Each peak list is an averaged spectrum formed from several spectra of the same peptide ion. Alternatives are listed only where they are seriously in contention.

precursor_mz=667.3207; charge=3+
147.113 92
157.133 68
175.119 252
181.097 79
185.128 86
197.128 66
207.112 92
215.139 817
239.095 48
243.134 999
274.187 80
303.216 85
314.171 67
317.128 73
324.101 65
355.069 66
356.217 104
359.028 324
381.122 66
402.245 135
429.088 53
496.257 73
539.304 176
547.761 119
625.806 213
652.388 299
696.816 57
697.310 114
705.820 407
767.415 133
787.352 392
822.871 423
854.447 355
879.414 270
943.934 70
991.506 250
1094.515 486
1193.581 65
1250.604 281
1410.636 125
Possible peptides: {"IEIAYC(cam)GVCHSDLHQVR": 0.65, "IEIAYC(cam)GVCHSDIHQVR": 0.35}
Marked peaks (best match):
147.113 92 none
157.133 68 IA-CO internal
175.119 252 y1
181.097 79 none
185.128 86 IA internal
197.128 66 none
207.112 92 none
215.139 817 a2
239.095 48 none
243.134 999 b2
274.187 80 y2
303.216 85 none
314.171 67 EIA internal
317.128 73 C(cam)GV internal
324.101 65 YC(cam) internal
355.069 66 none
356.217 104 b3
359.028 324 none
381.122 66 YC(cam)G internal
402.245 135 y3
429.088 53 none
496.257 73 y8++
539.304 176 y4
547.761 119 y9++
625.806 213 y11++
652.388 299 y5
696.816 57 y12-H2O++
697.310 114 y12-NH3++
705.820 407 y12++
767.415 133 y6
787.352 392 y13++
822.871 423 y14++
854.447 355 y7
879.414 270 y15++
943.934 70 y16++
991.506 250 y8
1094.515 486 y9
1193.581 65 y10
1250.604 281 y11
1410.636 125 y12

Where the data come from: The specimen is from Escherichia coli. Precursor fragmentation: HCD.